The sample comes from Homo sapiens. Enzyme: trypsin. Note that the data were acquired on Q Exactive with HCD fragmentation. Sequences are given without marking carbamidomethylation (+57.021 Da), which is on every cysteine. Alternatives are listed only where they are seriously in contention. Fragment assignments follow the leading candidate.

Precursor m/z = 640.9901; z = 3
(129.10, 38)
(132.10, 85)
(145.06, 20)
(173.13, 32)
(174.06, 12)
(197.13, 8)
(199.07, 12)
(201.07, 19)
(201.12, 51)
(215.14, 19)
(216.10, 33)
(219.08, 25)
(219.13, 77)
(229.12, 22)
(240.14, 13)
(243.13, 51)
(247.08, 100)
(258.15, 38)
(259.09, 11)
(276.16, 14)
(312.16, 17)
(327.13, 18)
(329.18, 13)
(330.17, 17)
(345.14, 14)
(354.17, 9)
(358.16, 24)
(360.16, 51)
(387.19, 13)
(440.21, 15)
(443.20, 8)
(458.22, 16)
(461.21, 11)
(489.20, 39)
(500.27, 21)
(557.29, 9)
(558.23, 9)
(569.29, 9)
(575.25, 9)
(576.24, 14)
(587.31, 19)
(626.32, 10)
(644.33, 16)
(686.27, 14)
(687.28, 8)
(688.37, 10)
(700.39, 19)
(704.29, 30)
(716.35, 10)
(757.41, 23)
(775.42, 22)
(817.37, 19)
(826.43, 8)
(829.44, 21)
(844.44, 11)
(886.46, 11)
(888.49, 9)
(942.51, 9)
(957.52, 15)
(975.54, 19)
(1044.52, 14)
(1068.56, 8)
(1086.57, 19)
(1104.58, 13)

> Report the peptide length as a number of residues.
Length: 17 residues.

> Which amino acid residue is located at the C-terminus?
Leucine or isoleucine, symbol L/I.

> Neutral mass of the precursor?
The value is 1919.948 Da, the product of (m/z − 1.00728) and 3.

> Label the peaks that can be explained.
y1 +L (132.10) | y2 +S (219.13) | y3 +G (276.16) | y7 (775.42) | y9 +SL (975.54) | y10 +E (1104.58) | b2 +MD (247.08) | b3 +L (360.16) | b4 +E (489.20) | b5 +S (576.24) | b6 +Q (704.29) | b7 +I (817.37) | y2-H2O (201.12) | y3-H2O (258.15) | y5-H2O (500.27) | y7-H2O (757.41) | y9-H2O (957.52) | y10-H2O (1086.57) | y15-NH3++ (829.44) | b5-H2O (558.23) | a2 (219.08) | a4 (461.21) | int(GS) (145.06) | int(LE-CO) (215.14) | int(SQ) (216.10) | int(DL) (229.12) | int(LE) (243.13) | int(EE) (259.09) | int(LES-H2O) (312.16) | int(ESQ-H2O) (327.13) | int(SQI) (329.18) | int(LES) (330.17) | int(ESQ) (345.14) | int(DLE) (358.16) | int(KEE) (387.19)

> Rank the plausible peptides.
MDLESQIESLKEELGSL
Estimated probability: 0.99

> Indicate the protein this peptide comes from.
Phakinin (BFSP2, Q13515), residues 221 to 237.

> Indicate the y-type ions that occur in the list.
y1, y2, y3, y7, y9 and y10.

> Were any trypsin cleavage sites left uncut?
1 found, after K11.

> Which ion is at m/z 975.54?
Ion y9 is the peak at m/z 975.54: the last 9 residues (SLKEELGSL), charge 1+.